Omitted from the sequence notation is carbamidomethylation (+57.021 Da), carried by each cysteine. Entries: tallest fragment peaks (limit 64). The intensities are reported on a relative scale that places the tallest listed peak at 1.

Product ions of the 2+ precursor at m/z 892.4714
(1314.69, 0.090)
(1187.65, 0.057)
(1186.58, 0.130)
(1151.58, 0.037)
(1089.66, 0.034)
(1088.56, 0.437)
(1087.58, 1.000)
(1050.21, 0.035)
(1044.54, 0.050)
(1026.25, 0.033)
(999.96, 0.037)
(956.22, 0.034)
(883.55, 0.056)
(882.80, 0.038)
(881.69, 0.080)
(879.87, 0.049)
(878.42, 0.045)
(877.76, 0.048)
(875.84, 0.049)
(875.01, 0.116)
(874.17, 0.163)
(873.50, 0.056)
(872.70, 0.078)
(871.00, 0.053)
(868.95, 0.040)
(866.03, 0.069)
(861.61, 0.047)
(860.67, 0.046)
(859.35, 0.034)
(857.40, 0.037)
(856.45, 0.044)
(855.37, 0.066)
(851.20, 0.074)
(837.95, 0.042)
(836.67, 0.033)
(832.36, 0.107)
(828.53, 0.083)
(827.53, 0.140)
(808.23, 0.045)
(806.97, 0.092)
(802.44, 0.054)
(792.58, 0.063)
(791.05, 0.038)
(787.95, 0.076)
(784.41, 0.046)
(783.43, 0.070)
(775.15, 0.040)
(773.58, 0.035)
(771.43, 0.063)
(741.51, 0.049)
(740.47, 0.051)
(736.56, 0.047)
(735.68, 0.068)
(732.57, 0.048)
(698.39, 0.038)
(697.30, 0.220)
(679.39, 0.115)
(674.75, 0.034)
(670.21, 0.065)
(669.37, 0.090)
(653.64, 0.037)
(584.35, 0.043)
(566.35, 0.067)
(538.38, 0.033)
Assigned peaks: [(740.47, "y7"), (827.53, "y8 +S"), (1087.58, "y10 +PY"), (1186.58, "y11 +V"), (1314.69, "y13 +GA"), (697.30, "b8"), (1044.54, "b11 +PYS"), (679.39, "b8-H2O"), (669.37, "a8"), (698.39, "b8 iso1"), (828.53, "y8 iso1"), (1088.56, "y10 iso1"), (1187.65, "y11 iso1")]
Proposed sequence: IEGGIGAVPYSPQSGPVR - probable
Modifications: none | Calculated mass: 1782.9264 Da | Matched intensity: 47% | Backbone bonds with an ion: 5 of 17 | Species: Ceratopteris richardii | Order taken from the database: I1-I5, G6-A7, P9-Y10, P12-R18

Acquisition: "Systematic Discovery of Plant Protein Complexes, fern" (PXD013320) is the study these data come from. The analysed material came from Ceratopteris richardii. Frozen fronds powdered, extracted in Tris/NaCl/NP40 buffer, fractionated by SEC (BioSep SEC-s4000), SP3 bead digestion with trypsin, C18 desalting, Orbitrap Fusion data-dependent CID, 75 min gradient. Digested with trypsin. Run on Orbitrap Fusion. Low-resolution MS/MS; allow 0.5 m/z on fragment masses.